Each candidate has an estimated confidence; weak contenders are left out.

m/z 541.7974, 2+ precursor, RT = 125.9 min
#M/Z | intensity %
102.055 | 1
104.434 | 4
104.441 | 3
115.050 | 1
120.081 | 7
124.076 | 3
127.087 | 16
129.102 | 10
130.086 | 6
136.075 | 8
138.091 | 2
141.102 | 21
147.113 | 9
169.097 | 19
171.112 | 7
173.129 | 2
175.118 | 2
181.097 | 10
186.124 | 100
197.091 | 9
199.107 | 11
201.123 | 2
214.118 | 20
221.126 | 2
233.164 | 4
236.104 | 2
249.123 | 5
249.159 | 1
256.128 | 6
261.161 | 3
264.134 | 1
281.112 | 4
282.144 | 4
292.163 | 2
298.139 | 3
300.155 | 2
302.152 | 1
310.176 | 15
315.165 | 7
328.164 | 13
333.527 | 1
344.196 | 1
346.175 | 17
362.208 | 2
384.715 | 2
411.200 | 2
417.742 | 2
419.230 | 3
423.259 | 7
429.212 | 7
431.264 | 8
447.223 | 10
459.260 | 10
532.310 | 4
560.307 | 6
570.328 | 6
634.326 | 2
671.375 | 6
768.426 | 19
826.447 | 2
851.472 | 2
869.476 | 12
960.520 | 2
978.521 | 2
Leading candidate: NVTPTFIYK (confident, 99%)
Molecular formula: C52H79N11O14 | Explained intensity: 74% | Taxon: Bordetella bronchiseptica | Measured neutral mass: 1081.580 Da | Residues the ladder does not order: N1-V2
Peak assignments: {"immonium F": 120.08, "y1-H2O": 129.10, "y1-NH3": 130.09, "immonium Y": 136.08, "y1": 147.11, "TP-CO internal": 171.11, "VT-CO internal": 173.13, "TP-H2O internal": 181.10, "a2": 186.12, "b2-NH3": 197.09, "TP internal": 199.11, "VT internal": 201.12, "b2": 214.12, "TF-CO internal": 221.13, "FI-CO internal": 233.16, "TF internal": 249.12, "FI internal": 261.16, "TPT-H2O internal": 282.14, "y2-H2O": 292.16, "b3-NH3": 298.14, "TPT internal": 300.16, "y2": 310.18, "b3": 315.17, "PTF-H2O internal": 328.16, "TFI-H2O internal": 344.20, "PTF internal": 346.18, "TFI internal": 362.21, "y6(2+)": 384.72, "y3": 423.26, "TPTF internal": 447.22, "PTFI internal": 459.26, "y4": 570.33, "y5": 671.38, "y6": 768.43, "y7-H2O": 851.47, "y7": 869.48}

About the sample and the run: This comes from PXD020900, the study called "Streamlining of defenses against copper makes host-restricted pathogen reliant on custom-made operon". Sampled organism(s): Bordetella bronchiseptica. Recorded for this sample: material: cells; medium: Stainer-Scholte medium. The protease used was trypsin. The experiment used Q Exactive as its mass spectrometer.